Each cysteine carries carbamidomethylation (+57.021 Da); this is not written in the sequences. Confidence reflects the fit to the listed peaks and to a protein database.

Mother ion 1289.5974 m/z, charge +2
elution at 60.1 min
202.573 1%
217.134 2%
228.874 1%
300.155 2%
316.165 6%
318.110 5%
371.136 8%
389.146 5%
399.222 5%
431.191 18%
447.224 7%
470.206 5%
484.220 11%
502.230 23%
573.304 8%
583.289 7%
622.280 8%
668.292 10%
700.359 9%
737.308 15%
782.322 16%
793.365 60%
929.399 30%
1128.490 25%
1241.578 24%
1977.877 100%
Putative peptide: LW(ox)DAVPFTEFDLQAFNAGDYDK
How sure: low
Precursor neutral mass: 2577.180 Da
Peak annotations: y17 (1977.877); y8 (929.399); y10 (1128.490); y11 (1241.578); b4 (502.230); b3 (431.191); y7 (782.322); int(PFTEFD) (737.308); b4-H2O (484.220); y6 (668.292); b5-H2O (583.289); b2 (316.165); int(W(ox)DA) (389.146); int(W(ox)D) (318.110)

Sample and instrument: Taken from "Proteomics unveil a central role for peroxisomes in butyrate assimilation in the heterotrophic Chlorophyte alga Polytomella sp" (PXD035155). The material is from Polytomella sp. SAG 198.80. The sample was digested using trypsin. Spectra were acquired on Q Exactive HF.